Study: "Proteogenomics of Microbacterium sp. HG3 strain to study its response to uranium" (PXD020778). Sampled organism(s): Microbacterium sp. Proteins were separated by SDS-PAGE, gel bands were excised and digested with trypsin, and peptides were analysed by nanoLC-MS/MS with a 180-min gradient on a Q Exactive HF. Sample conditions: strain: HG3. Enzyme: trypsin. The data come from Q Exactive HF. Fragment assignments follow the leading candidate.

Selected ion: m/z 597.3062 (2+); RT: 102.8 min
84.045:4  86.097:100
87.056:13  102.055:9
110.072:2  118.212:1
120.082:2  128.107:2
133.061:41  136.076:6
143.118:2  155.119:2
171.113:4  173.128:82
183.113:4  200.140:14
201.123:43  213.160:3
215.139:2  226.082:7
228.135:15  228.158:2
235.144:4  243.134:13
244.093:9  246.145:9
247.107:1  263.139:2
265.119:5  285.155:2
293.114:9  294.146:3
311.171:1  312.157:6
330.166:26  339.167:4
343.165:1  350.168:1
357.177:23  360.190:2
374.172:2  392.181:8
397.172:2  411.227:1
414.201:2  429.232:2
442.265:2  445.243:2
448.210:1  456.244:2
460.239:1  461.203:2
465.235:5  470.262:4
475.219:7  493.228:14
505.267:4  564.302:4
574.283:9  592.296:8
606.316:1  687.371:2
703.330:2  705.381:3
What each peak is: 86.097 imm(L/I), 173.128 a2, 201.123 b2, 133.061 y2, 330.166 b3, 357.177 LEN internal, 228.135 y3-H2O, 493.228 b4, 87.056 imm(N), 243.134 IE internal, 246.145 y3, 244.093 EN internal, 102.055 imm(E), 574.283 b5-H2O, 293.114 EY internal, 592.296 b5, 392.181 EYV internal, 226.082 EN-H2O internal, 475.219 b4-H2O, 136.076 imm(Y), 312.157 b3-H2O, 465.235 a4, 265.119 EY-CO internal, 339.167 LEN-H2O internal, 171.113 LG internal, 505.267 IEYV internal, 470.262 LENL internal, 235.144 YV-CO internal, 84.045 imm(E-H2O), 564.302 a5, 183.113 b2-H2O, 213.160 VL internal, 705.381 b6, 263.139 YV internal, 374.172 EYV-H2O internal, 687.371 b6-H2O, 285.155 NLG internal, 360.190 y4, 414.201 ENLG internal, 143.118 LG-CO internal, 215.139 IE-CO internal, 456.244 VLEN internal, 343.165 y4-NH3
Top candidate: SIEYVLENLGG
Confidence in the match: firm, 99%
Modified residues: none
Chemical formula: C53H84N12O19
Error: +0.2 ppm
Cleavages seen: 8 of 10
Order not fixed by the main ion series: S1-I2